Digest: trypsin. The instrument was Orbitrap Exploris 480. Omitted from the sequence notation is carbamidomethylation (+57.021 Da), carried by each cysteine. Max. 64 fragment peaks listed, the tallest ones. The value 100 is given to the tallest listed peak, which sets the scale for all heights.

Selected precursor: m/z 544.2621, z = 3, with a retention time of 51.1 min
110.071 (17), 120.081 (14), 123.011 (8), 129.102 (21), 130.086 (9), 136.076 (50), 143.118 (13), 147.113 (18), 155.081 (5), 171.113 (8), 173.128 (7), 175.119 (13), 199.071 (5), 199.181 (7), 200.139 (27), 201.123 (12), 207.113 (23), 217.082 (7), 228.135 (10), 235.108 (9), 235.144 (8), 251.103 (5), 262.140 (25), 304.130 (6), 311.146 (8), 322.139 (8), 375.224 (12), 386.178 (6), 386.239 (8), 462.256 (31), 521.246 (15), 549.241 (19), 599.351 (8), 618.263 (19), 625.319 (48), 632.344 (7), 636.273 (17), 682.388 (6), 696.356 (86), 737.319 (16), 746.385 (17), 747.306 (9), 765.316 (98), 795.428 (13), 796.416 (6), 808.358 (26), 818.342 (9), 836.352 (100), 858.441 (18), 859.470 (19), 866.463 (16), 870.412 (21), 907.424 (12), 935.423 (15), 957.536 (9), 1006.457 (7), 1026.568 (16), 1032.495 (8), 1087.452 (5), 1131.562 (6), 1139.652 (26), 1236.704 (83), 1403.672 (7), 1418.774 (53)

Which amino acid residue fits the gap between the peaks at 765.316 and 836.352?
Here the gap is 71.036, a match for alanine (A) with its residue mass of 71.037.

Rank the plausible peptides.
DRNYSEAVAYSIDK
Probability: 99%
Could also be: none

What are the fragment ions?
129.102 y1-H2O, 130.086 y1-NH3, 136.076 imm Y, 143.118 int. AV-CO, 147.113 y1, 171.113 int. AV, 173.128 int. SI-CO, 199.071 int. SE-H2O, 201.123 int. SI, 207.113 int. AY-CO, 217.082 int. SE, 235.108 int. AY, 251.103 int. YS, 262.140 y2, 304.130 int. AYS-H2O, 322.139 int. AYS, 375.224 y3, 386.178 b3, 462.256 y4, 521.246 a4, 549.241 b4, 618.263 b5-H2O, 625.319 y5, 636.273 b5, 696.356 y6, 737.319 a6, 747.306 b6-H2O, 765.316 b6, 795.428 y7, 808.358 a7, 818.342 b7-H2O, 836.352 b7, 866.463 y8, 907.424 a8, 935.423 b8, 1006.457 b9

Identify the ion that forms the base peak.
At m/z 836.352 the ion is b7, which denotes the first 7 residues (DRNYSEA), charge 1+.